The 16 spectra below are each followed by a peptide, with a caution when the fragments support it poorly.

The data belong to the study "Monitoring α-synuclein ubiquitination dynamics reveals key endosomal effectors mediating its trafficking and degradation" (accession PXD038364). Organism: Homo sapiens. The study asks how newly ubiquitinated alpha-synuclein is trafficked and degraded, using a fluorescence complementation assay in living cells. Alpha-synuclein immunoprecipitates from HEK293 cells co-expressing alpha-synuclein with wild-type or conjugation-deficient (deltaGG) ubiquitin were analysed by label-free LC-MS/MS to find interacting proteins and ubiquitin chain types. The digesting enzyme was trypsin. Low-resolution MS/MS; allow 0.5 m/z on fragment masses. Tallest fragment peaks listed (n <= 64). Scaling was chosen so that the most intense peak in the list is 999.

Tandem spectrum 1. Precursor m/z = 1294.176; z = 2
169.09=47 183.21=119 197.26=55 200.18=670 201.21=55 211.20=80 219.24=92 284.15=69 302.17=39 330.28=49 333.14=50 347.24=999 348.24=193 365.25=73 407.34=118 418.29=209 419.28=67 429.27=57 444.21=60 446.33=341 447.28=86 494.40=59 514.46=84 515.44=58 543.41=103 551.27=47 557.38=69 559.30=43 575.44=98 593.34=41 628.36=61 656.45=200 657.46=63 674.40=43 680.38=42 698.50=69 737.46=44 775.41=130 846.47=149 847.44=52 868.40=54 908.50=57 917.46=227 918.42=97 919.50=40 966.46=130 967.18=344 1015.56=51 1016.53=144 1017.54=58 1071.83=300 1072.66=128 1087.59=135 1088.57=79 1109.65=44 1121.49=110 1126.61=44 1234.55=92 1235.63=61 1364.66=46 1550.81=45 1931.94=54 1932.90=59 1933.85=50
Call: AQFVPLPVSVSVEFAVAATDC[+125.0477]IAK
Match confidence: fairly confident, 90%
Matched peaks: b2-NH3 183.21 | b2 200.18 | b3-NH3 330.28 | b3 347.24 | a4 418.29 | b4-NH3 429.27 | b4 446.33 | b4 13C 447.28 | b5 543.41 | y4 559.30 | a6 628.36 | b6 656.45 | b6 13C 657.46 | y5 674.40 | y6 775.41 | y7 846.47 | y7 13C 847.44 | y16^2 868.40 | y8 917.46 | y8 13C 918.42 | y18^2 966.46 | y9 1016.53 | y9 13C 1017.54 | y20^2 1071.83 | y10 1087.59 | y10 13C 1088.57 | y21^2 1121.49 | y11 1234.55 | y11 13C 1235.63 | y18 1931.94 | y18 13C 1932.90

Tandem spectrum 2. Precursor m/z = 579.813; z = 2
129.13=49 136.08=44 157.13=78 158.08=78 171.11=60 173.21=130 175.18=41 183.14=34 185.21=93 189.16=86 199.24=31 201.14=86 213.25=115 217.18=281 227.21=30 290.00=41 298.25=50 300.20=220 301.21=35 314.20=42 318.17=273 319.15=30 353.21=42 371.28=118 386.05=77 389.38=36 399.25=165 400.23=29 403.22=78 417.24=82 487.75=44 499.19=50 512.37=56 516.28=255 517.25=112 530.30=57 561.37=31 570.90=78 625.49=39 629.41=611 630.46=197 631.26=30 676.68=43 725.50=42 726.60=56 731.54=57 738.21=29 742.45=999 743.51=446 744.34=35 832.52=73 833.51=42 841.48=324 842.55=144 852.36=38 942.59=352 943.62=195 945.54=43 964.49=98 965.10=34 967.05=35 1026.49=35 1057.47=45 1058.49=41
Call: TDTVLILC[+125.0477]R
Match confidence: fairly confident, 90%
Matched peaks: y1-H2O 157.13 | y1 175.18 | a2 189.16 | b2-H2O 199.24 | b2 217.18 | b3-H2O 300.20 | b3 318.17 | b4-H2O 399.25 | b4-H2O 13C 400.23 | y2 403.22 | b4 417.24 | y3-NH3 499.19 | b5-H2O 512.37 | y3 516.28 | y3 13C 517.25 | b5 530.30 | parent-H2O^2 570.90 | b6-H2O 625.49 | y4 629.41 | y4 13C 630.46 | y5-NH3 725.50 | y5 742.45 | y5 13C 743.51 | y6 841.48 | y6 13C 842.55 | y7 942.59 | y7 13C 943.62

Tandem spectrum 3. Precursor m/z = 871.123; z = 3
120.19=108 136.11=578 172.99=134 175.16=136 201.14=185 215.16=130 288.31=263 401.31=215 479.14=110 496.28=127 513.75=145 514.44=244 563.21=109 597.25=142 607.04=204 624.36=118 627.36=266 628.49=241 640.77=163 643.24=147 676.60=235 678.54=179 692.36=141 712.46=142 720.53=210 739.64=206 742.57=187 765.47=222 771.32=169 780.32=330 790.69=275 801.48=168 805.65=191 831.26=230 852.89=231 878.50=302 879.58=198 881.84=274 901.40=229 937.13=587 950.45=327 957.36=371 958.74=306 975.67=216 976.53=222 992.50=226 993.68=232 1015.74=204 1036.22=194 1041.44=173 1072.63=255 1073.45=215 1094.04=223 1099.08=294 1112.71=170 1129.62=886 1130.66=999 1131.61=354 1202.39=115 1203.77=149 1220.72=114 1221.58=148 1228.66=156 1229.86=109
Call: AAGIIHLGATSC[+125.0477]YVGDNTDLIILR
Match confidence: fairly confident, 90%
Matched peaks: immonium Y 136.11 | y1 175.16 | y3^2 201.14 | y2 288.31 | y3 401.31 | y4-H2O 496.28 | y4 514.44 | b6 563.21 | y5 627.36 | b7 676.60 | b13^2 692.36 | y6 742.57 | y8 957.36 | b11 992.50 | y9 1072.63 | y9 13C 1073.45 | y19^2 1094.04 | y10 1129.62 | b12 1220.72 | y11 1228.66 | y11 13C 1229.86

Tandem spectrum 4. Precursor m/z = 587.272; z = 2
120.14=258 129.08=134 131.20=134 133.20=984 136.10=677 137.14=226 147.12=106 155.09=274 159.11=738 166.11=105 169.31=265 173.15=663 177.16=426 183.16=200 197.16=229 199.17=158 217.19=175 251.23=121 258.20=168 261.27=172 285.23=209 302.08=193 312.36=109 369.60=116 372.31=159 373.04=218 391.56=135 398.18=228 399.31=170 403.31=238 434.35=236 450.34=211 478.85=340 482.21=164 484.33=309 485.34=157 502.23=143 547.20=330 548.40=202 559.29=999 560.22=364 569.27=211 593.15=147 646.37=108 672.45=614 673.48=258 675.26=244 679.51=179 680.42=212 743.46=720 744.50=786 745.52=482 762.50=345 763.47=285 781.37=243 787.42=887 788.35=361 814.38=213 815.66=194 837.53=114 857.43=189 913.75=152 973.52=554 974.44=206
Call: EAWDLGVC[+125.0477]R
Match confidence: fairly confident, 90%
Matched peaks: immonium W 159.11 | a2 173.15 | b2-H2O 183.16 | y2 403.31 | b4 or y3 502.23 | y4 559.29 | y4 13C 560.22 | y5 672.45 | y5 13C 673.48 | y6 787.42 | y6 13C 788.35 | y7 973.52 | y7 13C 974.44

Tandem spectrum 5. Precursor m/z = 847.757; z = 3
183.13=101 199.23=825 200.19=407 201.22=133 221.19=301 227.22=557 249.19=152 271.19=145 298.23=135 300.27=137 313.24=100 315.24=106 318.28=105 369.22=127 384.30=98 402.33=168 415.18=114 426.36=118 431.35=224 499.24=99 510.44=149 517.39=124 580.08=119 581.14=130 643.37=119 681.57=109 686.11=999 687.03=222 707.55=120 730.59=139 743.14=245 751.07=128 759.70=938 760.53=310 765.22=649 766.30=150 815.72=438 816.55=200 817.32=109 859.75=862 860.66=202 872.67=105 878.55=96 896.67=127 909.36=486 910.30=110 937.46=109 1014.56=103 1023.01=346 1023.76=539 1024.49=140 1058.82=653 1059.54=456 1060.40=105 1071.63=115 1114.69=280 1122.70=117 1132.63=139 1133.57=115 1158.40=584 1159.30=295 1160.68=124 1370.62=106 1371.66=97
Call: LIAQAC[+125.0477]VSIFPDSGHFNVDNIR
Match confidence: fairly confident, 90%
Matched peaks: a2 199.23 | b2 227.22 | y2-NH3 271.19 | b3 298.23 | y3-H2O 384.30 | y3 402.33 | b4 426.36 | y4 517.39 | y10^2 580.08 | y12^2 686.11 | y6 730.59 | y13^2 759.70 | y14^2 815.72 | y15^2 859.75 | y16^2 909.36 | y8 1014.56 | y17^2 1023.01 | b9 1024.49 | y18^2 1058.82 | y9 1071.63 | y19^2 1122.70 | y10 or y20^2 1158.40 | y12 1370.62 | y12 13C 1371.66

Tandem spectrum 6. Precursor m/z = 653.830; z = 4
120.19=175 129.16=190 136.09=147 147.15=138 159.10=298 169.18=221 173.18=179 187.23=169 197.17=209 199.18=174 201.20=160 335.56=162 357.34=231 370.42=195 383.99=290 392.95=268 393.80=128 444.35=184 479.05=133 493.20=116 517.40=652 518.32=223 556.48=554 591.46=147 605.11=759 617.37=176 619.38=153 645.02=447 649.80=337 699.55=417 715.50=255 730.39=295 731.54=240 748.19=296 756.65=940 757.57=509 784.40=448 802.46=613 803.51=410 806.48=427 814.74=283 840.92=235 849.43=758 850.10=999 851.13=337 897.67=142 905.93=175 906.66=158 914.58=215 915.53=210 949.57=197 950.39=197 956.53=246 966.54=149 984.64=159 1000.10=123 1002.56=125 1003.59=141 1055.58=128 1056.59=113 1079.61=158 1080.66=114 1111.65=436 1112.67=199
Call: KGIAFPTSISVNNC[+125.0477]VC[+125.0477]HFSPLK
Match confidence: fairly confident, 90%
Matched peaks: immonium F 120.19 | y1-H2O 129.16 | y1 147.15 | b2-NH3 169.18 | y3 357.34 | b4 370.42 | y4 444.35 | y7^2 479.05 | b5 517.40 | b5 13C 518.32 | y5 591.46 | y17^3 or y10^2 699.55 | b7 715.50 | y11^2 756.65 | b8-H2O 784.40 | b8 802.46 | b8 13C 803.51 | y13^2 849.43 | y14^2 905.93 | y15^2 949.57 | y7 956.53 | b10-H2O 984.64 | y16^2 1000.10 | b10 1002.56 | y8 1055.58

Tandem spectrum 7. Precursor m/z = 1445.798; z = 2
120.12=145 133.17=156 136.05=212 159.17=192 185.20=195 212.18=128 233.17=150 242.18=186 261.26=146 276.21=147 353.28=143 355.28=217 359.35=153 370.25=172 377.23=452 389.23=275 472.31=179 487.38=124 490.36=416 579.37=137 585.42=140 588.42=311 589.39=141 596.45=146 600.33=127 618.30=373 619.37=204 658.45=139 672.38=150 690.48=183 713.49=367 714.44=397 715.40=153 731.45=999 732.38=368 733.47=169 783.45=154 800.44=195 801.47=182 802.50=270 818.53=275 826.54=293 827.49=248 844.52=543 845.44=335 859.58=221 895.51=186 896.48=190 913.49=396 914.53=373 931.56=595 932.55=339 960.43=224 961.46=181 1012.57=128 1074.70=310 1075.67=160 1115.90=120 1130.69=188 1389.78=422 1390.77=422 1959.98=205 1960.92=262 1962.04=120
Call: TFQLQLLSPSSSIVPAFNTGTITQVIK
Match confidence: confident, 99%
Calculated mass: 2889.5852 Da; Matched intensity: 61%; Bond coverage: 13 of 26; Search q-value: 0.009
Matched peaks: immonium F 120.12 | y2-H2O 242.18 | y3 359.35 | b3 377.23 | b4-H2O 472.31 | y4 487.38 | b4 490.36 | y5 588.42 | y5 13C 589.39 | b5-H2O 600.33 | b5 618.30 | b6-H2O 713.49 | b6-NH3 714.44 | b6-NH3 13C 715.40 | b6 731.45 | b6 13C 732.38 | y7 802.50 | b7-H2O 826.54 | b7 844.52 | b7 13C 845.44 | y8 859.58 | b8-H2O 913.49 | b8 931.56 | b8 13C 932.55 | y10 1074.70 | y10 13C 1075.67 | y13 1389.78 | y13 13C 1390.77 | y19 1959.98 | y19 13C 1960.92

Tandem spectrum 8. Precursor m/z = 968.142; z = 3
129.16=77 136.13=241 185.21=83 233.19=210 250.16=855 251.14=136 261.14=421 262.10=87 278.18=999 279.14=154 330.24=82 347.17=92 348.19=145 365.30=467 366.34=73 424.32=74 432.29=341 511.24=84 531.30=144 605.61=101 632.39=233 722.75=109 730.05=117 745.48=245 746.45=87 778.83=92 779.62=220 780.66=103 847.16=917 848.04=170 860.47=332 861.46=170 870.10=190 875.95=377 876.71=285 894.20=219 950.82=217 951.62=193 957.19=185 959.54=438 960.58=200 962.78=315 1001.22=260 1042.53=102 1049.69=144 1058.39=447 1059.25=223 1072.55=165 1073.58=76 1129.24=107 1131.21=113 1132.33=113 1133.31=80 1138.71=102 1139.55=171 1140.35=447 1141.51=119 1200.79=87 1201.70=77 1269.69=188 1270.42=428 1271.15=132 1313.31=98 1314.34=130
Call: NYSPYYNTIDDLKDQIVDLTVGNNK
Match confidence: confident, 99%
Calculated mass: 2901.4032 Da; Matched intensity: 63%; Bond coverage: 17 of 24; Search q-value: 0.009
Matched peaks: y1-H2O 129.16 | immonium Y 136.13 | a2 250.16 | y2 261.14 | b2 278.18 | b3-H2O 347.17 | b3-NH3 348.19 | b3 365.30 | b3 13C 366.34 | y4 432.29 | y5 531.30 | y6 632.39 | y13^2 722.75 | y7 745.48 | y7 13C 746.45 | y22^3 847.16 | y8 860.47 | y8 13C 861.46 | y23^3 875.95 | y16^2 894.20 | y17^2 950.82 | y9 959.54 | y9 13C 960.58 | y18^2 1001.22 | y19^2 1058.39 | y10 1072.55 | y10 13C 1073.58 | y20^2 1139.55 | y11 1200.79 | y11 13C 1201.70 | y22^2 1269.69

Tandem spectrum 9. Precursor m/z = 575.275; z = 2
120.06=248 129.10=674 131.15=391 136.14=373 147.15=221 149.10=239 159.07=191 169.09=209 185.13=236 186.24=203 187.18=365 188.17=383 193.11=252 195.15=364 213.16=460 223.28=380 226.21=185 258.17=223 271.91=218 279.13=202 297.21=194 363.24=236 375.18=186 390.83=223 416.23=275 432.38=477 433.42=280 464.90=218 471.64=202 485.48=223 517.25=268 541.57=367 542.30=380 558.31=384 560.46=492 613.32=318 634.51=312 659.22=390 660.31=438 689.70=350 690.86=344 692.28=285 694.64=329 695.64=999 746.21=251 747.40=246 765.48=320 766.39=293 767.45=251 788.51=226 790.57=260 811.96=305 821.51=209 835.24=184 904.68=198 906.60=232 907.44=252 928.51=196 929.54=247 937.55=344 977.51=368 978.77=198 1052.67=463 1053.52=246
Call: unidentified

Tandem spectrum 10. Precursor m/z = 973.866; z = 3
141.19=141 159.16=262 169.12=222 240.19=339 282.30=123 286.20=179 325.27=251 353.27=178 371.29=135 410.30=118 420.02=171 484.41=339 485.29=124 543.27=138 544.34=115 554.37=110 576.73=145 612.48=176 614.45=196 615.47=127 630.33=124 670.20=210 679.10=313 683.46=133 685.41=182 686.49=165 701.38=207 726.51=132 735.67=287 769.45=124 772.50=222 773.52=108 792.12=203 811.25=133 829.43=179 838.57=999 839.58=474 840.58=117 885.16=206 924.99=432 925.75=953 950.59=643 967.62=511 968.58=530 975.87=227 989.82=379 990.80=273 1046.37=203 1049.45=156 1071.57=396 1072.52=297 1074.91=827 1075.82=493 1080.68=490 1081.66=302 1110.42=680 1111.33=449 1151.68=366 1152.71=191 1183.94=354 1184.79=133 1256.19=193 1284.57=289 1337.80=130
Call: APALGGSFAGLEPMGLLWALEPEKPLVR
Match confidence: confident, 98%
Calculated mass: 2918.5728 Da; Matched intensity: 70%; Bond coverage: 21 of 27; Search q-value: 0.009
Matched peaks: a2 141.19 | immonium W 159.16 | b2 169.12 | b3 240.19 | a4 325.27 | b4 353.27 | y6^2 371.29 | b5 410.30 | y7^2 420.02 | y4 484.41 | y4 13C 485.29 | b7 554.37 | y5 612.48 | b15^2 679.10 | b8-H2O 683.46 | b8 701.38 | b16^2 735.67 | b9 772.50 | b9 13C 773.52 | b17^2 792.12 | y14^2 811.25 | b10 829.43 | y7 838.57 | y7 13C 839.58 | b18^2 885.16 | y16^2 924.99 | y27^3 or y8-NH3 950.59 | y8 967.62 | y17^2 989.82 | y18^2 1046.37 | b12 1071.57 | b12 13C 1072.52 | y19^2 1074.91 | y9 1080.68 | y9 13C 1081.66 | y20^2 1110.42 | y10 1151.68 | y10 13C 1152.71 | y21^2 1183.94 | y24^2 1284.57 | y11 1337.80

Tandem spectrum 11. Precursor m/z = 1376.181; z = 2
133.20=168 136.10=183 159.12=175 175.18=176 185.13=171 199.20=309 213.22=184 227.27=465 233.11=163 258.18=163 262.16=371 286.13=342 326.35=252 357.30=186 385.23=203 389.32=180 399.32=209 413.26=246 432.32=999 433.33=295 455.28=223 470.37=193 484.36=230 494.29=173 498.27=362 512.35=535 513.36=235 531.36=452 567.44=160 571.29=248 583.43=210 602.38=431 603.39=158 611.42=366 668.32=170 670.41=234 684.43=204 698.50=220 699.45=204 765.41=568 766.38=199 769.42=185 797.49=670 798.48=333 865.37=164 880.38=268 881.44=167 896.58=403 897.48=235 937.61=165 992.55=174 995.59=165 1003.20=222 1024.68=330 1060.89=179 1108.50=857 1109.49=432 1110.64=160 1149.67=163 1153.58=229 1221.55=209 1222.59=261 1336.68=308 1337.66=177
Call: ILVEGVGEVQEYVDIC[+125.0477]DYAVGLSR
Match confidence: fairly confident, 90%
Matched peaks: immonium Y 136.10 | y1 175.18 | a2 199.20 | b2 227.27 | y2 262.16 | b3 326.35 | y3-H2O 357.30 | y4 432.32 | y4 13C 433.33 | b4 455.28 | a5 484.36 | b5-H2O 494.29 | b5 512.35 | y5 531.36 | a6 583.43 | y6 602.38 | y6 13C 603.39 | b6 611.42 | b7 668.32 | y7 765.41 | y7 13C 766.38 | a8 769.42 | b8 797.49 | b8 13C 798.48 | y8 880.38 | y8 13C 881.44 | b9 896.58 | b9 13C 897.48 | b10 1024.68 | y9 1108.50 | y9 13C 1109.49 | b11 1153.58 | y10 1221.55 | y11 1336.68 | y11 13C 1337.66

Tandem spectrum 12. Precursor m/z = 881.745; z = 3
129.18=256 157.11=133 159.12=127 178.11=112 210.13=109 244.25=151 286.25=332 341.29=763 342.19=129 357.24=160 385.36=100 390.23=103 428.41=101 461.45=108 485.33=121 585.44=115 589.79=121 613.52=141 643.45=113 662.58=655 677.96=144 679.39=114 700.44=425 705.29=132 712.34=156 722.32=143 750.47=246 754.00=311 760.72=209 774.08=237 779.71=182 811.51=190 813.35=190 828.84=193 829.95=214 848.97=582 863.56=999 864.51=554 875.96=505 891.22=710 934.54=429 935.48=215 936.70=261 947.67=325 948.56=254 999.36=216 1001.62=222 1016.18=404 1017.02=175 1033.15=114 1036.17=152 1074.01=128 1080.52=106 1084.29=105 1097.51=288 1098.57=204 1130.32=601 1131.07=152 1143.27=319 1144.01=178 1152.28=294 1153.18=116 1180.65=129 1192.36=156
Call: VGEVC[+125.0477]HITC[+125.0477]KPEYAYGSAGSPPK
Match confidence: fairly confident, 90%
Matched peaks: a2 or y1-H2O 129.18 | b2 157.11 | y2 244.25 | b3 286.25 | y3 341.29 | b4 385.36 | y4 428.41 | y5 485.33 | y7 643.45 | y13^2 662.58 | y18^3 677.96 | y8 700.44 | b6 750.47 | y19^3 754.00 | b12^2 774.08 | y21^3 829.95 | y22^3 848.97 | y9 or b7 863.56 | parent-H2O^3 875.96 | y16^2 or b14^2 891.22 | y10 934.54 | y10 13C 935.48 | y17^2 947.67 | y18^2 1016.18 | y11 1097.51 | y11 13C 1098.57 | y19^2 1130.32 | b20-H2O^2 1143.27 | b20^2 1152.28

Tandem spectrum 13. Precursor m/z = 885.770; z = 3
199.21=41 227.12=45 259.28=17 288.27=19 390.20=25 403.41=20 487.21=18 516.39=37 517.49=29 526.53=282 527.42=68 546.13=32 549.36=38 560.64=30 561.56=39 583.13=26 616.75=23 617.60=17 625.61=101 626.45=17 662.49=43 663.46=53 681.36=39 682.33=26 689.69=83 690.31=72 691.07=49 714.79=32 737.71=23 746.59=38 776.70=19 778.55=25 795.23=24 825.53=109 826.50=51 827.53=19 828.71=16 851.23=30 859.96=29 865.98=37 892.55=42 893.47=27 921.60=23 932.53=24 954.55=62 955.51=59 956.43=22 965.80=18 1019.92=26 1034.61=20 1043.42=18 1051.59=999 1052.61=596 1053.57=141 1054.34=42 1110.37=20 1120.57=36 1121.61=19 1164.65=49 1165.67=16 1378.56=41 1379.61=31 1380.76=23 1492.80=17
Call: RVFIM[+15.9949]DNC[+125.0477]EELIPEYLNFIR
Match confidence: fairly confident, 90%
Matched peaks: y2 288.27 | b3 403.41 | b4 516.39 | y8^2 526.53 | y4 549.36 | b9^2 625.61 | y5 662.49 | b5 663.46 | b10^2 689.69 | b11^2 746.59 | b6 778.55 | y6 825.53 | y6 13C 826.50 | b7 892.55 | b7 13C 893.47 | y7 954.55 | y8-NH3 1034.61 | y8 1051.59 | y8 13C 1052.61 | b8 1120.57 | b8 13C 1121.61 | y9 1164.65 | y9 13C 1165.67 | b10 1378.56 | b10 13C 1379.61

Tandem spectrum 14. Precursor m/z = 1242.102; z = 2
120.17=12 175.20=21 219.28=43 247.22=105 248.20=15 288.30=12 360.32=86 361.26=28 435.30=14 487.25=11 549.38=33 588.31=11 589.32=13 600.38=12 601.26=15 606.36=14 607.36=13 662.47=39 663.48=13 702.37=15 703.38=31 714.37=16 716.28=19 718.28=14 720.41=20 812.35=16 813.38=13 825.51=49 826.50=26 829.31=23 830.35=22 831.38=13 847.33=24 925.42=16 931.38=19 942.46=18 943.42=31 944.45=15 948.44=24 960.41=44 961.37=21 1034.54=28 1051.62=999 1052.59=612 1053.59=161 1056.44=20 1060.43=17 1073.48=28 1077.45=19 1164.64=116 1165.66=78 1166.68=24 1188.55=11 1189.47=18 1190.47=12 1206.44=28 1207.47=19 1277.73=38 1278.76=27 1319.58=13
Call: VFIMDNC[+125.0477]EELIPEYLNFIR
Match confidence: fairly confident, 90%
Matched peaks: immonium F 120.17 | y1 175.20 | a2 219.28 | b2 247.22 | y2 288.30 | b3 360.32 | b3 13C 361.26 | y3 435.30 | y4 549.38 | y5 662.47 | y5 13C 663.48 | b6-NH3 703.38 | y6 825.51 | y6 13C 826.50 | b7 948.44 | y8-NH3 1034.54 | y8 1051.62 | y8 13C 1052.59 | y9 1164.64 | y9 13C 1165.66 | b9 1206.44 | b9 13C 1207.47 | y10 1277.73 | y10 13C 1278.76 | b10 1319.58

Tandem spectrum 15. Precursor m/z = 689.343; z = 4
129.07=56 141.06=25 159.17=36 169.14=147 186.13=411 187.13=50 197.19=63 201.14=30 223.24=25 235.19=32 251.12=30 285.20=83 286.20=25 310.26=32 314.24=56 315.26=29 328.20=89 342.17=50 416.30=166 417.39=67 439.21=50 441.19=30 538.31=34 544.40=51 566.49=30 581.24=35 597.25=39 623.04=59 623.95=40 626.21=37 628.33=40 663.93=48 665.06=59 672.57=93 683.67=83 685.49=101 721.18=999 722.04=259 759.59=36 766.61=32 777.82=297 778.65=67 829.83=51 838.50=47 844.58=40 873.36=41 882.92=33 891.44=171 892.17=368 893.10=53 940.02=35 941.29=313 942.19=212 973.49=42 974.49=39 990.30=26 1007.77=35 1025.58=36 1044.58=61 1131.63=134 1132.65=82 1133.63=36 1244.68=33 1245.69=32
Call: AGGWEAGSSRLQAGGLGSSREGK[GG]EHR
Match confidence: fairly confident, 90%
Calculated mass: 2753.3342 Da; Matched intensity: 30%; Bond coverage: 8 of 25; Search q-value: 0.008
Matched peaks: b2 129.07 | immonium W 159.17 | b3-NH3 169.14 | b3 186.13 | y3 441.19 | b14^2 665.06 | b21^3 672.57 | y4 683.67 | y14^2 777.82 | b10-H2O 941.29 | b10-H2O 13C 942.19 | y7 1025.58

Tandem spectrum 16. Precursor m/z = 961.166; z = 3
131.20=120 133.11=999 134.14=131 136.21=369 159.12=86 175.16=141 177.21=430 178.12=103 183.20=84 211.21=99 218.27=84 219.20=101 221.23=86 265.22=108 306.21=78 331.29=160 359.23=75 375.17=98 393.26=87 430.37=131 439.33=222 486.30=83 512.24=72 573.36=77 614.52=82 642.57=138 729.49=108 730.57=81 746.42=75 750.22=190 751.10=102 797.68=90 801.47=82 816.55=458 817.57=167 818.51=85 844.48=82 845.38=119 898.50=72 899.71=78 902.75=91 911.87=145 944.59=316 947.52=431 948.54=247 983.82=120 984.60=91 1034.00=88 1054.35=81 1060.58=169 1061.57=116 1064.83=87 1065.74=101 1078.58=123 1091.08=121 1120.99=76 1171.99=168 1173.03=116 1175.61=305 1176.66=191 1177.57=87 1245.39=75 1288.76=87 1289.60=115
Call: AAYSFYNVHTQTPLLDLMSDALVLAK
Match confidence: confident, 99%
Calculated mass: 2880.4732 Da; Matched intensity: 46%; Bond coverage: 15 of 25; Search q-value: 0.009
Matched peaks: immonium Y 136.21 | y2 218.27 | b3 306.21 | y3 331.29 | b4-H2O 375.17 | b4 393.26 | y4 430.37 | a5 512.24 | y6 614.52 | y7 729.49 | y14^2 750.22 | b14^2 797.68 | y8 816.55 | y8 13C 817.57 | b8-H2O 898.50 | b16^2 911.87 | y9 947.52 | y9 13C 948.54 | y18^2 983.82 | b18^2 1034.00 | y10 1060.58 | y10 13C 1061.57 | y21^2 1171.99 | y11 1175.61 | y11 13C 1176.66 | y22^2 1245.39 | y12 or y23^2 1288.76